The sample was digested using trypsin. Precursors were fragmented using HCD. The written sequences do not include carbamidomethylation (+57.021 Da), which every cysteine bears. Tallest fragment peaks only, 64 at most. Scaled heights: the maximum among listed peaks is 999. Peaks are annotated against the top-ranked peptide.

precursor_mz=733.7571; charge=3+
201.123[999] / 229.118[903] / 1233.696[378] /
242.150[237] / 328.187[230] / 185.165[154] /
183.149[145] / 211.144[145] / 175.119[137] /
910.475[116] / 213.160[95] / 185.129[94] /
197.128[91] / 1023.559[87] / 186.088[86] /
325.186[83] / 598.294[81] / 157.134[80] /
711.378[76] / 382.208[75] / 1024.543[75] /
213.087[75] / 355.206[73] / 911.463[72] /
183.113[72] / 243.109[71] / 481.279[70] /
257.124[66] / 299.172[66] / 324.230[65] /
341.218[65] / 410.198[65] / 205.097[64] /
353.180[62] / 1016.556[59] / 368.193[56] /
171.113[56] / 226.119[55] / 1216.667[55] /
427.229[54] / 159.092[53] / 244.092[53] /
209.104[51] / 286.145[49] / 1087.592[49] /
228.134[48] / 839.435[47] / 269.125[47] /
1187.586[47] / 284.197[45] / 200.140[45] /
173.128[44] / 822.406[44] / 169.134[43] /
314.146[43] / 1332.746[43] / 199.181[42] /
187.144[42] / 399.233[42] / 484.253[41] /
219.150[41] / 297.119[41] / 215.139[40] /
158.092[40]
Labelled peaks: 355.206 y3, 484.253 y4, 598.294 y5, 711.378 y6, 839.435 y7, 910.475 y8, 1023.559 y9, 1233.696 y11, 229.118 b2, 328.187 b3, 200.140 y2-H2O, 822.406 y7-NH3, 1216.667 y11-NH3, 201.123 a2, 157.134 int. AL-CO, 158.092 int. GQ-CO, 169.134 int. VP-CO, 171.113 int. LG, 183.149 int. PL-CO, 185.129 int. AL, 185.165 int. LV-CO, 186.088 int. GQ, 197.128 int. VP, 209.104 int. HA, 211.144 int. PL, 213.160 int. LV, 228.134 int. LN, 242.150 int. QL, 243.109 int. GQG, 244.092 int. NE, 257.124 int. QGA, 284.197 int. ALV, 299.172 int. LGQ, 314.146 int. GQGA, 324.230 int. PLL, 341.218 int. GALV, 427.229 int. AQLN
Likeliest peptide: DLVLGQGALVPLLAQLNEHAK (0.99)
PTMs: none
Molecular formula: C99H167N27O29
Mass error: +3.3 ppm
Explained intensity: 76%
Backbone bonds with an ion: 10 of 20
Neutral mass: 2198.249 Da
Residues the ladder does not order: D1-L2, L4-V10, P11-L12, H19-K21